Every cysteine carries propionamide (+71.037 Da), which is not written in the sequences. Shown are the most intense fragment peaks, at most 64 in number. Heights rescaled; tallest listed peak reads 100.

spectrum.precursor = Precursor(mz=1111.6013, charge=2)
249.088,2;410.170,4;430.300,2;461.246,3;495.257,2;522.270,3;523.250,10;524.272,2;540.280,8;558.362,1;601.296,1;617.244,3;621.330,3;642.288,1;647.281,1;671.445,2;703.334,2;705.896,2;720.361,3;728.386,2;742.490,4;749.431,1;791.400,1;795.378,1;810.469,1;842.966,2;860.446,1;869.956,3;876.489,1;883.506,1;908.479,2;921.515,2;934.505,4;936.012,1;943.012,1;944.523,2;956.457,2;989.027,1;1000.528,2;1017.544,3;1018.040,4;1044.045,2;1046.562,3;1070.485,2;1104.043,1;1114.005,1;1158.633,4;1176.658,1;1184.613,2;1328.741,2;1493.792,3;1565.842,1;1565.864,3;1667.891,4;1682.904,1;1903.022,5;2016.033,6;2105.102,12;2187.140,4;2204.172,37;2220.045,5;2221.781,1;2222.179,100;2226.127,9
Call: QPSNLPGTVAVHILSSTSLMAV
Certainty: 0.90
Modified residues: none
Monoisotopic mass: 2221.1777 Da
Precursor mass error: +4.7 ppm
Explained intensity: 26%
Backbone bonds with an ion: 9 of 21
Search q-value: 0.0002
Source protein: Calpain-5 (CAPN5, O15484)
Position in protein: 619-640
Protein's organism: Homo sapiens
Observed mass: 2221.188 Da
Annotation:
* 410.170 = b4-NH3
* 522.270 = b5-H2O
* 523.250 = b5-NH3
* 540.280 = b5
* 621.330 = y6
* 705.896 = b14-NH3(2+)
* 795.378 = y8
* 842.966 = b17-H2O(2+)
* 908.479 = y9
* 943.012 = b19-H2O(2+)
* 1017.544 = b20(2+)
* 1018.040 = b20(2+)+i
* 1044.045 = b21-H2O(2+)
* 1046.562 = b11-H2O
* 1158.633 = y11
* 1184.613 = b12-NH3
* 1328.741 = y13
* 1682.904 = y17
* 1903.022 = b19
* 2016.033 = b20-H2O
* 2105.102 = b21

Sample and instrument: Sample source (organism): Homo sapiens. Experimental condition: material: cerebral cortex; clinical group: Alzheimer disease; extract: sarkosyl-insoluble fraction. Proteolytic enzyme: trypsin. What were the spectra measured on? timsTOF Pro.